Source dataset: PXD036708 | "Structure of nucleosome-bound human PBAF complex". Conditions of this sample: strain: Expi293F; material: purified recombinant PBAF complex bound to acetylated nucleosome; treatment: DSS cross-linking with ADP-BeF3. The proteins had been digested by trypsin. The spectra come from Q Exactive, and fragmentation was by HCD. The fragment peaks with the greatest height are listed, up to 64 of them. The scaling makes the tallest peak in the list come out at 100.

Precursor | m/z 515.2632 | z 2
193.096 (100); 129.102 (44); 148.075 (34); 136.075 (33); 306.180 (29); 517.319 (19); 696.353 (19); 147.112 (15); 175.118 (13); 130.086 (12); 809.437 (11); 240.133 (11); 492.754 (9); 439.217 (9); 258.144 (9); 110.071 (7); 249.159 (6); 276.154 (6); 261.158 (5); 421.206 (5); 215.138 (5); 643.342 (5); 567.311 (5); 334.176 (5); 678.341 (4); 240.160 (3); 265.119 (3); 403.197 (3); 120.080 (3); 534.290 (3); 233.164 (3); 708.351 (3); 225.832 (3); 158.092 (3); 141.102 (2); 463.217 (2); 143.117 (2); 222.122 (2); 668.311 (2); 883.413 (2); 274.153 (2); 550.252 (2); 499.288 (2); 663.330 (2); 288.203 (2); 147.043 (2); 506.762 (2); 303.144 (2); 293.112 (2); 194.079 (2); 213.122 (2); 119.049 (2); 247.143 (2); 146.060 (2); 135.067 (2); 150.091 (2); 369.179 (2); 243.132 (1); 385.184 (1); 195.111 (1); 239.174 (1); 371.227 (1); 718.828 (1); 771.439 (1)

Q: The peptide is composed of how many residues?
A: Length: 7 residues.

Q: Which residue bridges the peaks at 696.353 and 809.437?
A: The spacing of 113.084 matches leucine or isoleucine (L/I), whose residue mass is 113.084.

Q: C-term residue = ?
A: The residue is lysine (K).

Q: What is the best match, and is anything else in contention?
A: (cam)-YLEKYEK
Chance of being right: 0.90
Runners-up: n/a

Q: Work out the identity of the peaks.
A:
| m/z | ion |
|---|---|
| 129.102 | y1-H2O |
| 130.086 | y1-NH3 |
| 136.075 | imm Y |
| 147.112 | y1 |
| 193.096 | a1 |
| 215.138 | int(LE-CO) |
| 243.132 | int(LE) |
| 258.144 | y2-H2O |
| 265.119 | int(YE-CO) |
| 276.154 | y2 |
| 293.112 | int(YE) |
| 306.180 | a2 |
| 334.176 | b2 |
| 369.179 | b5-NH3^2+ |
| 371.227 | int(LEK) |
| 421.206 | y3-H2O |
| 439.217 | y3 |
| 463.217 | b3 |
| 534.290 | int(LEKY) |
| 550.252 | int(EKYE) |
| 567.311 | y4 |
| 678.341 | y5-H2O |
| 696.353 | y5 |
| 809.437 | y6 |
| 883.413 | b6 |

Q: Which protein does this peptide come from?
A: AT-rich interactive domain-containing protein 2 (ARID2, Q68CP9), residues 96 to 102.

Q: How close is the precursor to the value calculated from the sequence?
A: The computed m/z is 515.2662; the error is therefore -5.8 ppm.